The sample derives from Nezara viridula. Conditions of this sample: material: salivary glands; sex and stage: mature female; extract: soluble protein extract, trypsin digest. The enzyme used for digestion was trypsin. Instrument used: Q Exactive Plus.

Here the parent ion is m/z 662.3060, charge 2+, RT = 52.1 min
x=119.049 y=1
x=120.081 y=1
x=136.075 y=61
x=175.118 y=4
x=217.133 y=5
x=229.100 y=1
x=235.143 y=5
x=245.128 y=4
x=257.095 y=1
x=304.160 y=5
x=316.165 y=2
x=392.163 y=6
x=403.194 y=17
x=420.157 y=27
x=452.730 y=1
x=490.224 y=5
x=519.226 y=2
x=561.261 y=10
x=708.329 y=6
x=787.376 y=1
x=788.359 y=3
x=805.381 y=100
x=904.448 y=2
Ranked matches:
#1 C(+39.99)LYVPFAGEER 0.75
#2 other 0.25
Measured neutral mass: 1322.597 Da
Identified fragments:
immonium F	120.081
immonium Y	136.075
y1	175.118
int PF-CO	217.133
a2	229.100
int PF	245.128
b2	257.095
y2	304.160
int PFA	316.165
a3	392.163
y7++	403.194
b3	420.157
y8++	452.730
y4	490.224
b4	519.226
y5	561.261
y6	708.329
y7-H2O	787.376
y7-NH3	788.359
y7	805.381
y8	904.448